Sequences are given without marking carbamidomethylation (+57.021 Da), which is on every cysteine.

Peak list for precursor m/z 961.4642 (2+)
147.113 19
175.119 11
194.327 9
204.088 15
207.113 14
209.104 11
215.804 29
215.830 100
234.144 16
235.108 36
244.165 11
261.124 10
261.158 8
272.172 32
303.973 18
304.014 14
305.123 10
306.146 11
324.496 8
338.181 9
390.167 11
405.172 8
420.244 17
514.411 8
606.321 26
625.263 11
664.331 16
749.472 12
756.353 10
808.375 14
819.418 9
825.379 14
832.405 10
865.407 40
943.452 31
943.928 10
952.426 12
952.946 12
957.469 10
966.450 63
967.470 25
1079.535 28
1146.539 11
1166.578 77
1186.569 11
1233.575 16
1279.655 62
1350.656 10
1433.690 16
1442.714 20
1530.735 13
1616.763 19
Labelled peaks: 147.113 = y1; 234.144 = y2; 865.407 = y7; 966.450 = y8; 1079.535 = y9; 1166.578 = y10; 1279.655 = y11; 1442.714 = y12; 1616.763 = y14; 235.108 = b2; 306.146 = b3; 756.353 = b7; 625.263 = b6-H2O; 825.379 = b8-H2O; 207.113 = a2; 952.946 = precursor-NH3++
Putative peptide: YAASSYLSLTDSDWKSK - 0.99
Modified residues: none
Molecular formula: C86H128N20O30
Theoretical neutral mass: 1920.9105 Da
Error: +1.7 ppm
Share of listed intensity explained: 43%
Bonds covered: 10 of 16
Residues whose order the peaks leave open: Y1-A2, D11-K15

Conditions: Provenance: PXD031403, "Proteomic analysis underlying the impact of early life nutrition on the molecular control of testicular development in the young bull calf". Source species: Bos taurus. Digestion enzyme: trypsin. Precursors were fragmented using HCD; instrument: Q Exactive.